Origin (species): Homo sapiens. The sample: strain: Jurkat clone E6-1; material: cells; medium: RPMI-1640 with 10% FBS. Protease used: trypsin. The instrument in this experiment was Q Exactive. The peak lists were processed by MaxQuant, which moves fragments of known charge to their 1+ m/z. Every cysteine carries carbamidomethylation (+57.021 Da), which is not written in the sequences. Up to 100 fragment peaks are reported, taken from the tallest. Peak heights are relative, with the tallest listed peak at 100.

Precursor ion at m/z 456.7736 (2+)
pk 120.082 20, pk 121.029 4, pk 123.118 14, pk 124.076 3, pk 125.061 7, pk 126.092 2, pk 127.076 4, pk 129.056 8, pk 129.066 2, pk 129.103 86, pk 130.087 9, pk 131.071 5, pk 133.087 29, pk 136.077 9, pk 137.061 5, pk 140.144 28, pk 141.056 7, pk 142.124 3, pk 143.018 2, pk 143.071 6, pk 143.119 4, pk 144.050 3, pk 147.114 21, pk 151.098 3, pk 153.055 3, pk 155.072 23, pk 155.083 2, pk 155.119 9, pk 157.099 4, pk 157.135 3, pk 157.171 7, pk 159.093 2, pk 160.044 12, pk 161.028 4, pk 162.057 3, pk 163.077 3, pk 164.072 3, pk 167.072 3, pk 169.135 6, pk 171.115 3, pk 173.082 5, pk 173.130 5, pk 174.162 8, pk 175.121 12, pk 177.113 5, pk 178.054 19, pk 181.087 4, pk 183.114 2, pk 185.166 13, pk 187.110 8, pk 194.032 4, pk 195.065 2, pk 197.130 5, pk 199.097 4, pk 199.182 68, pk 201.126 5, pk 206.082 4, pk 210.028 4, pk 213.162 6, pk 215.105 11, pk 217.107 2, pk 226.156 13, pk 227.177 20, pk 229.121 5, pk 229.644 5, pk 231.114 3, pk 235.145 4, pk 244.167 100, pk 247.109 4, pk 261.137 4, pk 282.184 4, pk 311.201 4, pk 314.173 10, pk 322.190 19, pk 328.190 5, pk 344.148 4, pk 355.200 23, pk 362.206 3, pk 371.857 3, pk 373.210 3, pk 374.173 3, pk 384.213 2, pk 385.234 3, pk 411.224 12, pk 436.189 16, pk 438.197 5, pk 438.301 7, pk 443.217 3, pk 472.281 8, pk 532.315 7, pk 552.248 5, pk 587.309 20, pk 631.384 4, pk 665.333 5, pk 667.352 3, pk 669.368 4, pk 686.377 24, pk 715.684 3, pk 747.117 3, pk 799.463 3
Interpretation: LLVDVEPK
Confidence: near certain
Could also be: none
Error: -0.1 ppm; Source protein: Small nuclear ribonucleoprotein Sm D1 (SNRPD1, P62314); Location: 79-86; Species: Homo sapiens; Neutral mass: 911.533 Da; Peptide ends: one end was not made by the enzyme; Stretches of unproven order: none
Fragment matches:
244.17  y(2)
129.10  y(1)-18
199.18  a(2)
686.38  y(6)
355.20  y(3)-18
147.11  y(1)
227.18  b(2)
587.31  y(5)
226.16  y(2)-18
314.17  internal VDV
130.09  y(1)-17
472.28  y(4)
328.19  internal LVD
344.15  internal DVE
443.22  internal VDVE
373.21  y(3)
799.46  y(7)